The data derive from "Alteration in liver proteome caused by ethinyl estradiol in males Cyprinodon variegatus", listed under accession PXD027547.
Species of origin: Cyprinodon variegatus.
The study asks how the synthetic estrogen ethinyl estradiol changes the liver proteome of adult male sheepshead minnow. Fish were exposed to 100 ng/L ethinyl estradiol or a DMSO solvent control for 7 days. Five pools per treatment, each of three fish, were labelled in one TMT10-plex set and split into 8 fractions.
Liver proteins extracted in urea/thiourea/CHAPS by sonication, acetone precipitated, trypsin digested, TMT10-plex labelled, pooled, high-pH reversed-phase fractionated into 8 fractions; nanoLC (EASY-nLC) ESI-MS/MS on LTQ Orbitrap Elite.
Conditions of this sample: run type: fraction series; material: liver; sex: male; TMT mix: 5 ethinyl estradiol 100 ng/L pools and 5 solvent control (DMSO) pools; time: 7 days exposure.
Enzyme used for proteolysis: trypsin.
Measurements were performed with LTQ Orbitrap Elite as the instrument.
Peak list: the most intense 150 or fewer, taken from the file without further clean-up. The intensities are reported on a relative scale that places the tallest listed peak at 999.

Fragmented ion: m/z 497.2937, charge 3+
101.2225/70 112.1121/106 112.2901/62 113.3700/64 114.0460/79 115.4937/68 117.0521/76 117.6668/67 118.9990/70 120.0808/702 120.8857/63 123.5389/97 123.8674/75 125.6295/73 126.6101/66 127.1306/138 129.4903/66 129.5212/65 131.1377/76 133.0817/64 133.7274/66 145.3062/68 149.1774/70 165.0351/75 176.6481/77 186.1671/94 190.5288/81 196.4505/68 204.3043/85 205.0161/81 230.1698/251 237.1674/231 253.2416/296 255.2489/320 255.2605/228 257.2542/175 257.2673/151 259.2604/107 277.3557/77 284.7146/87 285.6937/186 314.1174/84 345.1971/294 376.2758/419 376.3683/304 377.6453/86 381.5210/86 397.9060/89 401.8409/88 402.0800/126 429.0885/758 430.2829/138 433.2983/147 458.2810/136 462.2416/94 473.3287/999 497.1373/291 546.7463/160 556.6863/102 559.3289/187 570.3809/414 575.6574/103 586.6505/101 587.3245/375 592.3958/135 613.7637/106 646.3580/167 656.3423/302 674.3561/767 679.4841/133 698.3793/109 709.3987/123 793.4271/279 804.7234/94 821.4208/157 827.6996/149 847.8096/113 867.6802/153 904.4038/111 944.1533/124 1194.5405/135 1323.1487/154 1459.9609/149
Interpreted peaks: 120.0808 is imm. F, 127.1306 is tag reporter, 131.1377 is tag reporter, 230.1698 is intact tag, 237.1674 is y2(2+), 285.6937 is y3(2+), 345.1971 is b1, 376.2758 is y1, 430.2829 is a2, 458.2810 is b2, 473.3287 is y2, 559.3289 is a3, 570.3809 is y3, 587.3245 is b3, 646.3580 is a4, 656.3423 is b4-H2O, 674.3561 is b4, 793.4271 is a5, 821.4208 is b5
Interpretation: [TMT6plex]-DIESFVPPK[TMT6plex]
Confidence in the match: 99%
Elemental formula: C64[13C]8H114N12[15N]2O19; Theoretical neutral mass: 1488.8594 Da; Bonds covered: 8 of 8; From protein: Acetyltransferase component of pyruvate dehydrogenase complex (A0A3Q2CYJ8); Position in protein: 368-376; Protein's organism: Cyprinodon variegatus; Residues whose order the peaks leave open: none